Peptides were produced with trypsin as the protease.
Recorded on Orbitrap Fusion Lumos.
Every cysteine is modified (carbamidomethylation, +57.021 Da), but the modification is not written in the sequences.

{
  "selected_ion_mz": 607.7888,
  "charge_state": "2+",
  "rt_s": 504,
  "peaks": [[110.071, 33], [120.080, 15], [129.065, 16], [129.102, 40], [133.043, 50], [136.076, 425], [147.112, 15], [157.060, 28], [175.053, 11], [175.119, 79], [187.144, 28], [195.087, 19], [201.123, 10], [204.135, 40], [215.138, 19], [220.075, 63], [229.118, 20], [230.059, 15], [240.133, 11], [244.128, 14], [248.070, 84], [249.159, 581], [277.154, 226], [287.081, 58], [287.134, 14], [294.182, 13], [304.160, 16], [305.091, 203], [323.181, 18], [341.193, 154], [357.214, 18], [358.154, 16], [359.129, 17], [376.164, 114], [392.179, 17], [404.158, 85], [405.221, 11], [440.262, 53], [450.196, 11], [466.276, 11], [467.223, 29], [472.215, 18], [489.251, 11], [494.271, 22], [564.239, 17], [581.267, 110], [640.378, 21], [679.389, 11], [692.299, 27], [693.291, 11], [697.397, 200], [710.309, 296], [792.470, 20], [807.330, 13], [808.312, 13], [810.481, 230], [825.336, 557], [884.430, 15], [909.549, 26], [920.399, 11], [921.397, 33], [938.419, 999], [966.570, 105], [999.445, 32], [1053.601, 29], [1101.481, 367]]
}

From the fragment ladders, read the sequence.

Converting the precursor at m/z 607.7888 (2+) to neutral mass gives 1213.563 Da.

The y series goes from the C-terminus, and its starting value is water plus a proton (19.018):
y1 175.119: +156.101 = R
y2 304.160: +129.041 = E
y3 467.223: +163.063 = Y
y4 581.267: +114.044 = N
y5 710.309: +129.042 = E
y6 825.336: +115.027 = D
y7 938.419: +113.083 = L/I
y8 1101.481: +163.062 = Y
From the last y ion to the intact peptide (MH+): 113.09 = L/I

IYLDENYER, calculated mass 1213.562 Da, is the peptide that was matched. These steps cannot tell L from I.

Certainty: very strong
Annotation: {"938.419": "y7", "249.159": "a2", "825.336": "y6", "136.076": "immonium Y", "1101.481": "y8", "710.309": "y5", "277.154": "b2", "581.267": "y4", "175.119": "y1", "921.397": "y7-NH3", "467.223": "y3", "692.299": "y5-H2O", "229.118": "internal LD", "392.179": "internal YLD", "564.239": "y4-NH3", "304.160": "y2", "287.134": "y2-NH3", "808.312": "y6-NH3", "807.330": "y6-H2O", "450.196": "y3-NH3", "201.123": "internal LD-CO"}